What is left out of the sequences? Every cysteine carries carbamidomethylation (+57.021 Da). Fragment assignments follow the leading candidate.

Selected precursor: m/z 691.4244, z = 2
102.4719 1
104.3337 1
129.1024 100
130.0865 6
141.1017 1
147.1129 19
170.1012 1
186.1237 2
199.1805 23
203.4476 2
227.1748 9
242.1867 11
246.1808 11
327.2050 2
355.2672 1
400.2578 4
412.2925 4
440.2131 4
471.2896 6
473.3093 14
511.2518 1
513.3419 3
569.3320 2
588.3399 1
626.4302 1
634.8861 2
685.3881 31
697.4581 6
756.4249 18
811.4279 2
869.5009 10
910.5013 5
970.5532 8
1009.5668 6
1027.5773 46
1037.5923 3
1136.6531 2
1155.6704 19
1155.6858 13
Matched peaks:
- 147.1129: y1 +K
- 246.1808: y2 +V
- 473.3093: y5 +GAV
- 588.3399: y6 +D
- 685.3881: y7 +P
- 756.4249: y8 +A
- 869.5009: y9 +L
- 970.5532: y10 +T
- 1027.5773: y11 +G
- 1155.6704: y12 +K
- 634.8861: y13++ +L
- 227.1748: b2 +IL
- 355.2672: b3 +K
- 412.2925: b4 +G
- 513.3419: b5 +T
- 626.4302: b6 +L
- 697.4581: b7 +A
- 1037.5923: b11
- 1136.6531: b12 +V
- 129.1024: y1-H2O
- 130.0865: y1-NH3
- 1009.5668: y11-H2O
- 569.3320: y12-H2O++
- 199.1805: a2
- 186.1237: int(KG)
- 242.1867: int(LK)
- 327.2050: int(GAVV)
- 400.2578: int(LKGT)
- 440.2131: int(PDGAV)
Possible peptides:
1. ILKGTLAPDGAVVK [0.99]
Calculated monoisotopic mass: 1380.8341 Da
Mass error: +0.1 ppm
Bonds covered: 12 of 13
Protein's organism: Nitrososphaera viennensis

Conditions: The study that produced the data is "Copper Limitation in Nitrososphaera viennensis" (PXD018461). Source organism: Nitrososphaera viennensis EN76. The sample: strain: EN76; material: cells; treatment: copper limitation (TETA chelator); time: 13 days; extract: TRIzol protein extract. Enzyme: trypsin. Analysis was carried out on Q Exactive Plus. Fragment peaks have been charge-reduced to 1+ wherever their charge could be determined.